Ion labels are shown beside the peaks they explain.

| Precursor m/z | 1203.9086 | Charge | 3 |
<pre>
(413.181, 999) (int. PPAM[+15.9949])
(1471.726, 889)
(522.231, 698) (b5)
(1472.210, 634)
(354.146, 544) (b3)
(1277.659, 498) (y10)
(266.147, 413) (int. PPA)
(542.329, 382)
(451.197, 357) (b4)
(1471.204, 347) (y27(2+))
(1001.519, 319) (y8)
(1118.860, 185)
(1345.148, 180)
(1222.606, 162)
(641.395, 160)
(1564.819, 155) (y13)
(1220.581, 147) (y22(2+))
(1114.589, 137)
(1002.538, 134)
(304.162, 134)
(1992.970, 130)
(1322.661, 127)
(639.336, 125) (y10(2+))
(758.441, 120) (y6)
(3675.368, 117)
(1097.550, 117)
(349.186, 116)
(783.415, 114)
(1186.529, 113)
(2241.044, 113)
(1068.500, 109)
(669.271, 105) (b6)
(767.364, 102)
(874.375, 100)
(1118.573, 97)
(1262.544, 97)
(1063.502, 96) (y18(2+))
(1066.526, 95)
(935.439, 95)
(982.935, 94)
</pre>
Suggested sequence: C[+39.9949]LPPAM[+15.9949]PGVTFLSGGTSEEDSSIYLNEINKIDR
Posterior probability: 35%
Not ruled out: none found

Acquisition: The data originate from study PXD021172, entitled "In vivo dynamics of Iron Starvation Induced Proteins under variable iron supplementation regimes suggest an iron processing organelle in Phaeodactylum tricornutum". organism=Phaeodactylum tricornutum. Proteolysis: trypsin. The spectra were recorded on Q Exactive Plus.